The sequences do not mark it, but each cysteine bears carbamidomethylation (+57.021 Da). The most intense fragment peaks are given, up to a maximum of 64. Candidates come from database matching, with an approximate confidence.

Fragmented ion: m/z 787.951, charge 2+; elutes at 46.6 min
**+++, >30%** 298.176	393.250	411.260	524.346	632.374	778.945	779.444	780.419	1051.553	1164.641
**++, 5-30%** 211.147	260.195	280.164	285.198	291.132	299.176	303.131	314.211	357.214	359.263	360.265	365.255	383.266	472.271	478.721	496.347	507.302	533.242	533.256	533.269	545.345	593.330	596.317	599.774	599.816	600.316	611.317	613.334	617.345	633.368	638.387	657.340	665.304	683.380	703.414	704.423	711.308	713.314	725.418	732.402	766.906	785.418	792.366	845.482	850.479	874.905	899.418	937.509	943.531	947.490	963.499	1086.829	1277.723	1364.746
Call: PLSIINSFASWVLK - 0.99
Modified residues: none
Intensity explained: 66%
Precursor neutral mass: 1573.887 Da
Order taken from the database: P1-L2, L13-K14
Fragment ions:
- 260.20: y2
- 359.26: y3
- 545.35: y4
- 632.37: y5
- 703.41: y6
- 850.48: y7
- 937.51: y8
- 1051.55: y9
- 1164.64: y10
- 1277.72: y11
- 1364.75: y12
- 211.15: b2
- 298.18: b3
- 411.26: b4
- 524.35: b5
- 638.39: b6
- 725.42: b7
- 943.53: b9
- 280.16: b3-18
- 393.25: b4-18
- 383.27: a4
- 496.35: a5
- 778.95: p-18^2
- 779.44: p-17^2

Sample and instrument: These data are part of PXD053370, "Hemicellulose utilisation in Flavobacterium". Origin (species): Flavobacterium sp. F52. Sample conditions: strain: DSM2064 (UW101); material: whole cells; medium: minimal A medium with xyloglucan. Proteins were proteolysed with trypsin. Acquisition was done on Orbitrap Fusion.